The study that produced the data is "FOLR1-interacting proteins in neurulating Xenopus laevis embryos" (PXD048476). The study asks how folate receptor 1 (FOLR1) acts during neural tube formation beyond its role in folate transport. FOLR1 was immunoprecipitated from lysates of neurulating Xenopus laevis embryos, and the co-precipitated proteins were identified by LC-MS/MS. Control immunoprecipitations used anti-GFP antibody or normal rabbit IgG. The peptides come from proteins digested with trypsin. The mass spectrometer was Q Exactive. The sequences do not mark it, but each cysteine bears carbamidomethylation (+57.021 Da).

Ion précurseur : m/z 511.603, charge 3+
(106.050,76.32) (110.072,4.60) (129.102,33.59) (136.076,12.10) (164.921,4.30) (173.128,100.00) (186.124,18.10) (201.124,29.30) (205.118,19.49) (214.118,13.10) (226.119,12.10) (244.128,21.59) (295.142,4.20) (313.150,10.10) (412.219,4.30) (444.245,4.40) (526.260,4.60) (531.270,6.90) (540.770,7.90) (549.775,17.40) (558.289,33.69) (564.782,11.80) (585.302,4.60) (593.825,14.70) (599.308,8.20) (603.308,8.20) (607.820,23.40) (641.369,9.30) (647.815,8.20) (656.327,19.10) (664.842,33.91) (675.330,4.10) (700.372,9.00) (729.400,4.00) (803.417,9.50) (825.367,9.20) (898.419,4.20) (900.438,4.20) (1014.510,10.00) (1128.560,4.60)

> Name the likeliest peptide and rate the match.
SIDKSSGKPTNVNVS [0.99]

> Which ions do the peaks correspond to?
y1: 106.05
a2: 173.13
internal GK: 186.12
b2: 201.12
y2: 205.12
internal NV: 214.12
internal DK: 244.13
internal PTN-18: 295.14
internal PTN: 313.15
internal PTNV: 412.22
b4: 444.25
internal PTNVN: 526.26
b5: 531.27
b11-17^2: 549.78
b11^2: 558.29
b12-17^2: 599.31
b12^2: 607.82
b13-17^2: 656.33
b13^2: 664.84
b7: 675.33
b8: 803.42

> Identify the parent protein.
Ig-like domain-containing protein (Q5XHD5), residues 568 to 582; the same sequence is also encoded elsewhere (other genes: 3).

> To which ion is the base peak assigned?
Peak at m/z 173.128, assigned a2: the first 2 residues (SI), charge 1+, minus CO.